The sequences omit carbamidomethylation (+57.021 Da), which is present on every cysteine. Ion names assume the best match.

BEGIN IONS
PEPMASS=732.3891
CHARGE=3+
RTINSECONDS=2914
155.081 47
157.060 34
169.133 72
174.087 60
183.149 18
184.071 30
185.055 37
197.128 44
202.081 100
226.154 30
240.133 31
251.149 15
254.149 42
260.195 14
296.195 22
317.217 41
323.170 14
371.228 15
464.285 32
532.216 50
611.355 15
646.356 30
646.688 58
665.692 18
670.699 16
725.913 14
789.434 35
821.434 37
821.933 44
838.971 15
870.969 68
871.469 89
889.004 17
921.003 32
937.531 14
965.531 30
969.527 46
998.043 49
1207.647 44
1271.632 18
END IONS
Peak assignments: 174.087 is a2+; 184.071 is b2-H2O+; 185.055 is b2-NH3+; 202.081 is b2+; 254.149 is internal GPV; 260.195 is y2+; 296.195 is internal PVV; 317.217 is y3+; 371.228 is internal EKL; 464.285 is y4+; 611.355 is y5+; 646.356 is y16+++; 646.688 is y16+++ iso1; 789.434 is y13-CH4SO++; 821.434 is y13++; 821.933 is y13++ iso1; 838.971 is y14-CH4SO++; 870.969 is y14++; 871.469 is y14++ iso1; 1207.647 is y10-CH4SO+; 1271.632 is y10+
Proposed peptides:
  NSGPVVEKLKQM[Oxidation]QEFFGLK: 90%
Monoisotopic mass: 2194.1456 Da; Mass error: -0.1 ppm; Intensity explained: 59%; Backbone bonds with an ion: 9 of 18; From protein: Interstitial collagenase (MMP1, P03956); Protein's organism: Homo sapiens; Measured neutral mass: 2194.145 Da; Order not shown by the fragments: N1-S2, P4-V5, E7-L9, K10-E14, L18-K19

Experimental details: Taxonomy: Homo sapiens. The sample: strain: MDA-MB-231; material: conditioned medium (secretome); method: SILAC, Q Exactive. Proteolysis was carried out with trypsin. Spectra were acquired by HCD fragmentation.